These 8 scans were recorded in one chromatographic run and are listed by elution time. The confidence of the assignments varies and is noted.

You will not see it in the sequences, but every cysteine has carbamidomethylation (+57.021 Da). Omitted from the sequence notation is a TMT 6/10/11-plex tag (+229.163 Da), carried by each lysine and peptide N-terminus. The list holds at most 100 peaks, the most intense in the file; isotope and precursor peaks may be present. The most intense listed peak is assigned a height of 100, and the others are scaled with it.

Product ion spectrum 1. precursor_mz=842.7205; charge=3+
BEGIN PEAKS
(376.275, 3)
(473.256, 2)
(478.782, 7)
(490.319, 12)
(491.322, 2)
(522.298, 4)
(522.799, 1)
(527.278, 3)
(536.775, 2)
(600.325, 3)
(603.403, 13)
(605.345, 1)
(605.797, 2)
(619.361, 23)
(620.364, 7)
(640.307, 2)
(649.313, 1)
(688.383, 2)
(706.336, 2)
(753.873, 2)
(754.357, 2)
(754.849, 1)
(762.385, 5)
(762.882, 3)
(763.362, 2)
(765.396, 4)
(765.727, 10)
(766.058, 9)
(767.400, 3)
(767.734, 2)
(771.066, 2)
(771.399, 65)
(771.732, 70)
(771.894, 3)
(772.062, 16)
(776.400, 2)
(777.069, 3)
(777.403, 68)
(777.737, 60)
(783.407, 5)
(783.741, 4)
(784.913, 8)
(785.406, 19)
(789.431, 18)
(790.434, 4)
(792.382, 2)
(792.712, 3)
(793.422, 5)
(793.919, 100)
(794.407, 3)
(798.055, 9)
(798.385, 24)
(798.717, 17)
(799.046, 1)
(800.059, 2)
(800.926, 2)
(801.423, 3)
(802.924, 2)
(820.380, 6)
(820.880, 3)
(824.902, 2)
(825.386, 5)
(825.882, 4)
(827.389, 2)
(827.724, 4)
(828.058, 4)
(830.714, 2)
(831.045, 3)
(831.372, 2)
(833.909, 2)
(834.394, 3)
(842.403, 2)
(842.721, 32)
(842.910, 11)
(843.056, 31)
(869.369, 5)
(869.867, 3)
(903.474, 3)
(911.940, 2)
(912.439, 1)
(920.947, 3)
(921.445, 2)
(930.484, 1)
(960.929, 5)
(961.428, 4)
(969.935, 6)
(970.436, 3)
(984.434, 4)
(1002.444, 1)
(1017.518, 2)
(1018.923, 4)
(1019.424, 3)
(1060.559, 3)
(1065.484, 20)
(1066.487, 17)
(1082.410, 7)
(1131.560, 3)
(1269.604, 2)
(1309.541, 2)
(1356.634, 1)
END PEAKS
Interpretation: NEKGS(+79.97)SS(+79.97)SNNNPSDNK (prob. 70%); NEKGS(+79.97)SSS(+79.97)NNNPSDNK (prob. 15%); NEKGS(+79.97)S(+79.97)SSNNNPSDNK (prob. 5%)
Positional isomers that this scan does not fully resolve.
Protein match: Uncharacterized protein (PF3D7_1121100, Q8IIF6) | Species: Plasmodium falciparum
Fragment ions (top candidate): 376.275 (y1), 473.256 (b2), 478.782 (b5-H3PO4++), 490.319 (y2), 491.322 (y2 M+1), 522.298 (b6-H3PO4++), 522.799 (b6-H3PO4++ M+1), 605.345 (y3), 605.797 (b7-H3PO4++), 649.313 (b8-H3PO4++), 706.336 (b9-H3PO4++), 763.362 (b10-H3PO4++), 789.431 (y5), 790.434 (y5 M+1), 820.380 (b11-H3PO4++), 820.880 (b11-H3PO4++ M+1), 842.721 (p+++), 843.056 (p+++ M+1), 869.369 (b11++), 869.867 (b11++ M+1), 903.474 (y6), 969.935 (b14-H3PO4++), 970.436 (b14-H3PO4++ M+1), 1017.518 (y7), 1018.923 (b14++), 1019.424 (b14++ M+1), 1131.560 (y8)

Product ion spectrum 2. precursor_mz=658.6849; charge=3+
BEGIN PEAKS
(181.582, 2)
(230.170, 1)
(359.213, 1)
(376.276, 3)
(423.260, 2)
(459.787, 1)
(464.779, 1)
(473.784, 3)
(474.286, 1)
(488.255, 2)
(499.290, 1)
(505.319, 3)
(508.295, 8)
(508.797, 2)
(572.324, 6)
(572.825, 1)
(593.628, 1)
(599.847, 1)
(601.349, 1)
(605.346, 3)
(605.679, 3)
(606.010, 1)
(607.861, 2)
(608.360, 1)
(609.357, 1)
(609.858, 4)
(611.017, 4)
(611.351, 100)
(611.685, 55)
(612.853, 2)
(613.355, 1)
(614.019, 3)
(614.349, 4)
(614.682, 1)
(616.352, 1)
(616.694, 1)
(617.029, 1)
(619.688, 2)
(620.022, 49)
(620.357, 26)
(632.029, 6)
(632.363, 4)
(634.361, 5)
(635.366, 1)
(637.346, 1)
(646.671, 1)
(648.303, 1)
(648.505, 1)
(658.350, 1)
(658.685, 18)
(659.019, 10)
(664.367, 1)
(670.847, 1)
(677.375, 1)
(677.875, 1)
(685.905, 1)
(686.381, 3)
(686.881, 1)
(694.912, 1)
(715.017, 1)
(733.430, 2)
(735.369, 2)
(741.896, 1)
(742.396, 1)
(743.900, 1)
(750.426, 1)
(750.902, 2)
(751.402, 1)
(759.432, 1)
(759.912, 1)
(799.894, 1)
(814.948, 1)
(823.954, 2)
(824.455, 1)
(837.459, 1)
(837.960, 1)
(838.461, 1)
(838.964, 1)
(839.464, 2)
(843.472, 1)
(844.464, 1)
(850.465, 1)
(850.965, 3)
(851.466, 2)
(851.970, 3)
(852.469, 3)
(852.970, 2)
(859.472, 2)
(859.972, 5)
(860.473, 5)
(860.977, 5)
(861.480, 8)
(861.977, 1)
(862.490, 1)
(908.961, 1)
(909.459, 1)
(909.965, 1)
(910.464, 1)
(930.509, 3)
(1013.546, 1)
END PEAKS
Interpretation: EEKTS(+79.97)QVEEK (prob. 98%)
Matched intensity: 22% | Protein match: Uncharacterized protein (PF3D7_1467600, A0A144A2Q6) | Species: Plasmodium falciparum
Fragment ions: 230.170 (cleaved tag), 359.213 (b1), 376.276 (y1), 423.260 (b3++), 464.779 (b4-H2O++), 473.784 (b4++), 474.286 (b4++ M+1), 488.255 (b2), 505.319 (y2), 508.295 (b5-H3PO4++), 508.797 (b5-H3PO4++ M+1), 572.324 (b6-H3PO4++), 572.825 (b6-H3PO4++ M+1), 616.352 (y3-H2O), 634.361 (y3), 635.366 (y3 M+1), 658.685 (p+++), 659.019 (p+++ M+1), 670.847 (b7++), 686.381 (b8-H3PO4++), 686.881 (b8-H3PO4++ M+1), 694.912 (y8-H3PO4++), 733.430 (y4), 735.369 (b8++), 743.900 (y8++), 750.902 (b9-H3PO4++), 751.402 (b9-H3PO4++ M+1), 759.432 (y9-H3PO4++), 799.894 (b9++), 843.472 (y5-H2O), 844.464 (y5-NH3), 861.480 (y5), 862.490 (y5 M+1), 930.509 (y6-H3PO4)

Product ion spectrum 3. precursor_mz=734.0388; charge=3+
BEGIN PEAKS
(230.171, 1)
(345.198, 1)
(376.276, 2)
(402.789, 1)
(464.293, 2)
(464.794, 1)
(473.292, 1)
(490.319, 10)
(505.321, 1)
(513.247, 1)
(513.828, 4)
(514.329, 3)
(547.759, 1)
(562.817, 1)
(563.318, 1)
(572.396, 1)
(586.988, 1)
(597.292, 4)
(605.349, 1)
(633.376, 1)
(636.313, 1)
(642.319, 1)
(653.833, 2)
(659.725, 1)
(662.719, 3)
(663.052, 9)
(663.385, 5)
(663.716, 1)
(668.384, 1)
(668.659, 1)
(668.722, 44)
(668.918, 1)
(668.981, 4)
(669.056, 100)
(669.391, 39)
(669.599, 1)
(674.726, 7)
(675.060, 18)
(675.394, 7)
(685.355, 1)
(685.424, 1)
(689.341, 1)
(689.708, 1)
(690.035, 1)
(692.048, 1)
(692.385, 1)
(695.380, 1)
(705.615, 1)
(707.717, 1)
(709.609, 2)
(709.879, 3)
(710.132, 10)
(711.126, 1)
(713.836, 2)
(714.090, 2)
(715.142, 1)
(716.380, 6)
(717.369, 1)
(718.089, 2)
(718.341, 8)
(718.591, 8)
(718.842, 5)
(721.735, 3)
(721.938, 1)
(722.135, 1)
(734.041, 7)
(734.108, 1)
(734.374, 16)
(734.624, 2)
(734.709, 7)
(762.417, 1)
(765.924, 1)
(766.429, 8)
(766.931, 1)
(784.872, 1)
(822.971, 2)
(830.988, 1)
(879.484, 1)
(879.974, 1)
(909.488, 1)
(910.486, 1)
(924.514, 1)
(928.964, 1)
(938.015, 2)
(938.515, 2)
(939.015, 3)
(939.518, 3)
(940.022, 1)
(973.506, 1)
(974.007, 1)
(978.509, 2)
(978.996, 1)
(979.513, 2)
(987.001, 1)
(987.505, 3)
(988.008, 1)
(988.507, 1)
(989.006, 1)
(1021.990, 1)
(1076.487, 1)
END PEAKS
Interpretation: DRKS(+79.97)VS(+79.97)FEQEK (prob. 90%)
Matched intensity: 13% | Protein match: Zinc finger protein, putative (PF3D7_1008100, Q8IJW2) | Species: Plasmodium falciparum
Fragment ions: 230.171 (cleaved tag), 345.198 (b1), 376.276 (y1), 464.293 (b4-H3PO4++), 464.794 (b4-H3PO4++ M+1), 505.321 (y2), 513.828 (b5-H3PO4++), 514.329 (b5-H3PO4++ M+1), 562.817 (b5++), 563.318 (b5++ M+1), 633.376 (y3), 734.041 (p+++), 734.374 (p+++ M+1), 734.709 (p+++ M+2), 762.417 (y4), 909.488 (y5), 910.486 (y5 M+1), 978.509 (y6-H3PO4), 979.513 (y6-H3PO4 M+1), 1076.487 (y6)

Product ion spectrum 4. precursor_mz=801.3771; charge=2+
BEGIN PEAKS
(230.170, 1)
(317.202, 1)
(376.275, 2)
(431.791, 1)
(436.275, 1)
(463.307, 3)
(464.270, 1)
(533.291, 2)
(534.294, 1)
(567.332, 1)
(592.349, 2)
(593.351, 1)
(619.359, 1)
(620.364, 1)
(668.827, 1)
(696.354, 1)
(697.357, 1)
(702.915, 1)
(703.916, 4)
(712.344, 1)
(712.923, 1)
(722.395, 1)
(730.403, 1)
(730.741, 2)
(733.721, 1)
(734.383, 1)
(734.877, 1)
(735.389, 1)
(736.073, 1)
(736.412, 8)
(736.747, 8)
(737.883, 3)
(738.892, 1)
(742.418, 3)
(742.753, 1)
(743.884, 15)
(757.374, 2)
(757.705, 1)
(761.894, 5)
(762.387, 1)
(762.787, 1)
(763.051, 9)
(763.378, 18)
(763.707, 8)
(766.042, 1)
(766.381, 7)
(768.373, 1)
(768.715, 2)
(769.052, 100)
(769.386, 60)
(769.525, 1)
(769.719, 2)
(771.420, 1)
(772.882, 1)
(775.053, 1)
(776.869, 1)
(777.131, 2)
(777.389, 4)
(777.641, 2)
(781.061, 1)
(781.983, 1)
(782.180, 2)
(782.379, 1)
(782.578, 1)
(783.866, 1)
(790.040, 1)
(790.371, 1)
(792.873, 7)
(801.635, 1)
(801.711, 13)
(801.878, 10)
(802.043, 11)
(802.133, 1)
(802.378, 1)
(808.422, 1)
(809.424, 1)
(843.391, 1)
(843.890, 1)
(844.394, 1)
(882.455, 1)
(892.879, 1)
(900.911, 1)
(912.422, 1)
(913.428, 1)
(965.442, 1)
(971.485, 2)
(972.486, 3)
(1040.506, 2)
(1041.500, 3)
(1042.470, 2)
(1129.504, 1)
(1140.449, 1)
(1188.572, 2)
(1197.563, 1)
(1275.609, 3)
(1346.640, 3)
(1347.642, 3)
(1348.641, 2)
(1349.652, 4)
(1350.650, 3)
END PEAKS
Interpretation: S(+79.97)FSYSEESK (prob. 50%); SFS(+79.97)YSEESK (prob. 40%)
Positional isomers that this scan does not fully resolve.
Protein match: Uncharacterized protein (PF3D7_1339300, A0A5K1K8I2) | Species: Plasmodium falciparum
Fragment ions (top candidate): 230.170 (cleaved tag), 376.275 (y1), 463.307 (y2), 533.291 (b3-H3PO4), 534.294 (b3-H3PO4 M+1), 592.349 (y3), 593.351 (y3 M+1), 696.354 (b4-H3PO4), 697.357 (b4-H3PO4 M+1), 808.422 (y5), 809.424 (y5 M+1), 912.422 (b6-H3PO4), 971.485 (y6), 1040.506 (y7-H2O), 1041.500 (y7-NH3)

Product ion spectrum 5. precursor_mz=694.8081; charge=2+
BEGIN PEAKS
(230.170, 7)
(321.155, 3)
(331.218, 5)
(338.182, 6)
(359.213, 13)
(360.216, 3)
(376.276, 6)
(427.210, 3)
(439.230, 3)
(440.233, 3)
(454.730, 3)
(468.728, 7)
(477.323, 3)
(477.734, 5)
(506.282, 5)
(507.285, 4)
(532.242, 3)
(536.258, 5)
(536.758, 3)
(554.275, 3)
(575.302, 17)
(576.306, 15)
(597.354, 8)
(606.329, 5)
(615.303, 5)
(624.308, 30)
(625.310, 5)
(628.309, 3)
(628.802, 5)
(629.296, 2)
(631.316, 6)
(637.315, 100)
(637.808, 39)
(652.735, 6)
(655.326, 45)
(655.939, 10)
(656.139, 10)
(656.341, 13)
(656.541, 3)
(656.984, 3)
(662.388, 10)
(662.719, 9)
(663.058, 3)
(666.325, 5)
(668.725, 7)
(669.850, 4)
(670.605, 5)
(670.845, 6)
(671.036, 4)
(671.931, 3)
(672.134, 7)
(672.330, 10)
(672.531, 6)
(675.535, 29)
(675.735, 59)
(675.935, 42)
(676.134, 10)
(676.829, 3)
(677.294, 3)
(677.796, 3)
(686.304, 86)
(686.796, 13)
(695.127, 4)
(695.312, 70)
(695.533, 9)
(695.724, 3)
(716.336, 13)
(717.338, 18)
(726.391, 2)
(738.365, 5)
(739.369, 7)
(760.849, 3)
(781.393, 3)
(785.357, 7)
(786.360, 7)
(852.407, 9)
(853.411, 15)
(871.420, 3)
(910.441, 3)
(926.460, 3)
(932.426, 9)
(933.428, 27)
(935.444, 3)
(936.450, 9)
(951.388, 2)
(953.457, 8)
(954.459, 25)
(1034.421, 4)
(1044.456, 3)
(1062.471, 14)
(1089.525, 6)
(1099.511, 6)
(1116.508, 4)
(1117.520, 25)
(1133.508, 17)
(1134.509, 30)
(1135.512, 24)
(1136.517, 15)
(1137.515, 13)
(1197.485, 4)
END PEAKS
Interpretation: EFS(+79.97)YNTYR (prob. 99%)
Matched intensity: 10% | Protein match: ABC transporter I family member 1, putative (PF3D7_0319700, O97278) | Species: Plasmodium falciparum
Fragment ions: 230.170 (cleaved tag), 321.155 (y2-NH3), 331.218 (a1), 338.182 (y2), 359.213 (b1), 360.216 (b1 M+1), 439.230 (y3), 506.282 (b2), 575.302 (b3-H3PO4), 716.336 (y5), 738.365 (b4-H3PO4), 785.357 (y6-H3PO4), 786.360 (y6-H3PO4 M+1), 852.407 (b5-H3PO4), 932.426 (y7-H3PO4), 953.457 (b6-H3PO4)

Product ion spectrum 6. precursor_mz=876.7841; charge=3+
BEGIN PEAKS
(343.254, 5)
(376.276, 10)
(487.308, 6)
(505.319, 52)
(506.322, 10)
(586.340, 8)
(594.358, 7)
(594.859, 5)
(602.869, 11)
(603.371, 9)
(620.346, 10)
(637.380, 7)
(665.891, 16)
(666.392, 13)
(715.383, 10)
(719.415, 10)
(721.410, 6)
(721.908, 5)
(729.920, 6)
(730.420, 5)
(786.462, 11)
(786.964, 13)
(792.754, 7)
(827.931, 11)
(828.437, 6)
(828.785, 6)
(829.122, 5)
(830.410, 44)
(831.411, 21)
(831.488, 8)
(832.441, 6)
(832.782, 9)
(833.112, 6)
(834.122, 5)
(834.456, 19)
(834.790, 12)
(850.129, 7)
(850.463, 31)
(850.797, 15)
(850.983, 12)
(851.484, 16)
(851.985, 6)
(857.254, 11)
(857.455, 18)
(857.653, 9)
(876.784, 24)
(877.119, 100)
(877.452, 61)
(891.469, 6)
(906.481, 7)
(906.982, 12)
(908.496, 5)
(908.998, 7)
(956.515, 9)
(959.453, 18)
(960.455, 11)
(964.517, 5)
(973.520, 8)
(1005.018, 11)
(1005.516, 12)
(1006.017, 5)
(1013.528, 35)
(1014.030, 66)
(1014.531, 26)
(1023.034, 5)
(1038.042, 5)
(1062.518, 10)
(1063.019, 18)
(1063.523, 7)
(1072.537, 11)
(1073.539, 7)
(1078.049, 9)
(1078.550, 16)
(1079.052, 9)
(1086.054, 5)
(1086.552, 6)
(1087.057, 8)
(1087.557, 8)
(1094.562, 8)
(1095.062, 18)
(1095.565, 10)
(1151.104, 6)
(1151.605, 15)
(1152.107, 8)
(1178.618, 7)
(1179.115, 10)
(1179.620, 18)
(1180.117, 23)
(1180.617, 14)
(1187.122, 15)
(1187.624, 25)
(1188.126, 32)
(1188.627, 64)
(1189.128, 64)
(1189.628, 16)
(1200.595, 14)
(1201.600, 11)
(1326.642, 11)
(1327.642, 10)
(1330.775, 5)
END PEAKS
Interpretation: LNEEDELQGS(+79.97)QKVDEK (prob. 99%)
Matched intensity: 48% | Protein match: Eukaryotic translation initiation factor 5B (PF3D7_0607000, C6KSR8) | Species: Plasmodium falciparum
Fragment ions: 343.254 (b1), 376.276 (y1), 487.308 (y2-H2O), 505.319 (y2), 506.322 (y2 M+1), 586.340 (b3), 594.358 (y6-NH3++), 594.859 (y6-NH3++ M+1), 602.869 (y6++), 603.371 (y6++ M+1), 620.346 (y3), 637.380 (y7-H3PO4++), 665.891 (y8-H3PO4++), 666.392 (y8-H3PO4++ M+1), 715.383 (b4), 719.415 (y4), 729.920 (y9-H3PO4++), 730.420 (y9-H3PO4++ M+1), 786.462 (y10-H3PO4++), 786.964 (y10-H3PO4++ M+1), 830.410 (b5), 831.411 (b5 M+1), 850.983 (y11-H3PO4++), 851.484 (y11-H3PO4++ M+1), 851.985 (y11-H3PO4++ M+2), 876.784 (p+++), 906.481 (b12-H3PO4++), 906.982 (b12-H3PO4++ M+1), 908.496 (y12-H3PO4++), 908.998 (y12-H3PO4++ M+1), 959.453 (b6), 960.455 (b6 M+1), 1013.528 (b14-H3PO4++), 1014.030 (b14-H3PO4++ M+1), 1014.531 (b14-H3PO4++ M+2), 1062.518 (b14++), 1063.019 (b14++ M+1), 1063.523 (b14++ M+2), 1072.537 (b7), 1073.539 (b7 M+1), 1078.049 (b15-H3PO4++), 1078.550 (b15-H3PO4++ M+1), 1079.052 (b15-H3PO4++ M+2), 1094.562 (y15-H3PO4++), 1095.062 (y15-H3PO4++ M+1), 1095.565 (y15-H3PO4++ M+2), 1200.595 (b8), 1201.600 (b8 M+1), 1326.642 (b10-H3PO4), 1327.642 (b10-H3PO4 M+1), 1330.775 (y8-H3PO4)

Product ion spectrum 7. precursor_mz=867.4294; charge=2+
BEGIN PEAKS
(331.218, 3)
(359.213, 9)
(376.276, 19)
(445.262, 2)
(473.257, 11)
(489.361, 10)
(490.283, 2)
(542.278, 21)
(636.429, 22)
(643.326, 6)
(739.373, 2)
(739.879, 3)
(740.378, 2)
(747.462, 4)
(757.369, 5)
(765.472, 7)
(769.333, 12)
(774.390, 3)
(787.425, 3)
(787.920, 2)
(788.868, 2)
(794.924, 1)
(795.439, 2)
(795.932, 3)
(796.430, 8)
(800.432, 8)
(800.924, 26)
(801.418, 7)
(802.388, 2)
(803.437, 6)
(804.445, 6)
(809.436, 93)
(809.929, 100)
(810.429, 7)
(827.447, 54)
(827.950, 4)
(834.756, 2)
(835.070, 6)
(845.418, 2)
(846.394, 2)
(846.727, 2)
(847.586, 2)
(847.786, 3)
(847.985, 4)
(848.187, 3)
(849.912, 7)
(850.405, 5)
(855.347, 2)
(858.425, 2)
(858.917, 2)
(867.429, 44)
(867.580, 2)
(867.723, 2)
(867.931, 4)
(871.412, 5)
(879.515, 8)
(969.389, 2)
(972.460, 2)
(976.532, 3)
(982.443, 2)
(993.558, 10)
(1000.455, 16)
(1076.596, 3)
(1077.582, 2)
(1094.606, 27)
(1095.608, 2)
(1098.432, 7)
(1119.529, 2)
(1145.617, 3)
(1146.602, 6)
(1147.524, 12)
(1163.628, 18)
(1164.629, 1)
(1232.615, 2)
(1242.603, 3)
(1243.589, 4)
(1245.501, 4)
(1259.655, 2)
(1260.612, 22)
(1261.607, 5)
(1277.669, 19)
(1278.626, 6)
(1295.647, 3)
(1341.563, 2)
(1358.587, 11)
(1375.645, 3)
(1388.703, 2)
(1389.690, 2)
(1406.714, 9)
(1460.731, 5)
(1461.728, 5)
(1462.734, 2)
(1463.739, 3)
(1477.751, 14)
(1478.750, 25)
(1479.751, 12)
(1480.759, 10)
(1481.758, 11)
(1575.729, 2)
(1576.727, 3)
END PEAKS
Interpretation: ENS(+79.97)TNNEFLK (prob. 98%)
Matched intensity: 40% | Protein match: Uncharacterized protein (PF3D7_1033300, Q8IJ75) | Species: Plasmodium falciparum
Fragment ions: 331.218 (a1), 359.213 (b1), 376.276 (y1), 445.262 (a2), 473.257 (b2), 489.361 (y2), 542.278 (b3-H3PO4), 636.429 (y3), 643.326 (b4-H3PO4), 747.462 (y4-H2O), 757.369 (b5-H3PO4), 765.472 (y4), 855.347 (b5), 858.425 (p-H2O++), 867.429 (p++), 867.931 (p++ M+1), 871.412 (b6-H3PO4), 879.515 (y5), 969.389 (b6), 976.532 (y6-NH3), 993.558 (y6), 1000.455 (b7-H3PO4), 1076.596 (y7-H2O), 1077.582 (y7-NH3), 1094.606 (y7), 1095.608 (y7 M+1), 1098.432 (b7), 1147.524 (b8-H3PO4), 1163.628 (y8-H3PO4), 1164.629 (y8-H3PO4 M+1), 1243.589 (y8-H2O), 1245.501 (b8), 1260.612 (b9-H3PO4), 1261.607 (b9-H3PO4 M+1), 1277.669 (y9-H3PO4), 1341.563 (b9-NH3), 1358.587 (b9), 1375.645 (y9)

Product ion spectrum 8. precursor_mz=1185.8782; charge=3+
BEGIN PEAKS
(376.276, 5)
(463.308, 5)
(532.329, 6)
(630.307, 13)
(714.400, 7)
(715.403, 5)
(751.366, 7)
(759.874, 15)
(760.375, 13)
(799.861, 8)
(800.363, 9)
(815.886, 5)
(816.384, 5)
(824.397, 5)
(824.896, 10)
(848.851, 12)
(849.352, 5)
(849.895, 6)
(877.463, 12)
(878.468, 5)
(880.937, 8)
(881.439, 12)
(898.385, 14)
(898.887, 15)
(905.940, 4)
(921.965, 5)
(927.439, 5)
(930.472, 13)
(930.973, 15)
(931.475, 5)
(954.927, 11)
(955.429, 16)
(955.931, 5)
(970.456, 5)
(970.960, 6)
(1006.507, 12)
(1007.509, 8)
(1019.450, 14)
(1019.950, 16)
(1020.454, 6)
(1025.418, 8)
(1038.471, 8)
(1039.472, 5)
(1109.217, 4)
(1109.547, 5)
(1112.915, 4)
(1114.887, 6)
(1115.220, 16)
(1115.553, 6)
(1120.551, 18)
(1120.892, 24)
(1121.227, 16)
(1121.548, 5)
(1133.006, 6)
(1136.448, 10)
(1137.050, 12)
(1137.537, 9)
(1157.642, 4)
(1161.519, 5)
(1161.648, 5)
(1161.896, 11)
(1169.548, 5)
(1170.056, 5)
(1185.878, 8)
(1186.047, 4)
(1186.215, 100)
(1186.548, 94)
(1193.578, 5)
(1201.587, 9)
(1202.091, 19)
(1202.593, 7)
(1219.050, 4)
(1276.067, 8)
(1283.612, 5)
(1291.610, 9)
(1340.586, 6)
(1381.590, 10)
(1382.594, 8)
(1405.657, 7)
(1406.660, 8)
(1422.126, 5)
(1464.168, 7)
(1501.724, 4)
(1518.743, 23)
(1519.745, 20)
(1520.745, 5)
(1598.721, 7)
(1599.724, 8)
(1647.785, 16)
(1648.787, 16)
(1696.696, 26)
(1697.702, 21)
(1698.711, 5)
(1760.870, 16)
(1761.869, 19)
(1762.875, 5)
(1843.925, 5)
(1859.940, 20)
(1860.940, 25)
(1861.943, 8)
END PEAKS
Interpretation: EQGGLYENGNNIEIVGEENIES(+79.97)DIS(+79.97)SK (prob. 95%); EQGGLYENGNNIEIVGEENIES(+79.97)DISS(+79.97)K (prob. 5%)
Positional isomers that this scan does not fully resolve.
Matched intensity: 51% | Protein match: CCAAT-box DNA binding protein subunit B (PF3D7_0618000, C6KT20) | Species: Plasmodium falciparum
Fragment ions (top candidate): 376.276 (y1), 463.308 (y2), 532.329 (y3-H3PO4), 630.307 (y3), 714.400 (b5), 715.403 (b5 M+1), 799.861 (y12-H3PO4++), 800.363 (y12-H3PO4++ M+1), 848.851 (y12++), 849.352 (y12++ M+1), 877.463 (b6), 878.468 (b6 M+1), 898.385 (y13++), 898.887 (y13++ M+1), 905.940 (y14-H3PO4++), 927.439 (y6-H3PO4), 954.927 (y14++), 955.429 (y14++ M+1), 955.931 (y14++ M+2), 970.456 (y15-H3PO4++), 970.960 (y15-H3PO4++ M+1), 1006.507 (b7), 1007.509 (b7 M+1), 1019.450 (y15++), 1019.950 (y15++ M+1), 1020.454 (y15++ M+2), 1025.418 (y6), 1120.551 (b8), 1121.548 (b8 M+1), 1136.448 (y7-H2O), 1185.878 (p+++), 1283.612 (y9-H3PO4), 1291.610 (b10), 1381.590 (y9), 1382.594 (y9 M+1), 1405.657 (b11), 1406.660 (b11 M+1), 1501.724 (b12-NH3), 1518.743 (b12), 1519.745 (b12 M+1), 1520.745 (b12 M+2), 1598.721 (y12-H3PO4), 1599.724 (y12-H3PO4 M+1), 1647.785 (b13), 1648.787 (b13 M+1), 1696.696 (y12), 1697.702 (y12 M+1), 1698.711 (y12 M+2), 1760.870 (b14), 1761.869 (b14 M+1), 1762.875 (b14 M+2), 1859.940 (b15), 1860.940 (b15 M+1), 1861.943 (b15 M+2)

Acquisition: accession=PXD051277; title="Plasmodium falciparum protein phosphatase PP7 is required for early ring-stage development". This one is from Plasmodium falciparum 3D7. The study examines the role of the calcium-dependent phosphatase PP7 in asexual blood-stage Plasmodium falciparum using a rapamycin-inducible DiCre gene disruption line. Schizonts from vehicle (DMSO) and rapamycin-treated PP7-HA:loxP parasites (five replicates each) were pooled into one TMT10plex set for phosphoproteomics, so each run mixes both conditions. Saponin-lysed schizont pellets, urea lysis, LysC/trypsin digestion, TMT10plex labelling and pooling, SMOAC (TiO2 then Fe-NTA) phosphopeptide enrichment, basic reversed-phase fractionation; Orbitrap Eclipse with HCD MS2 or SPS-MS3 acquisition. Protein digestion was performed with trypsin. Measured on Orbitrap Eclipse (CID).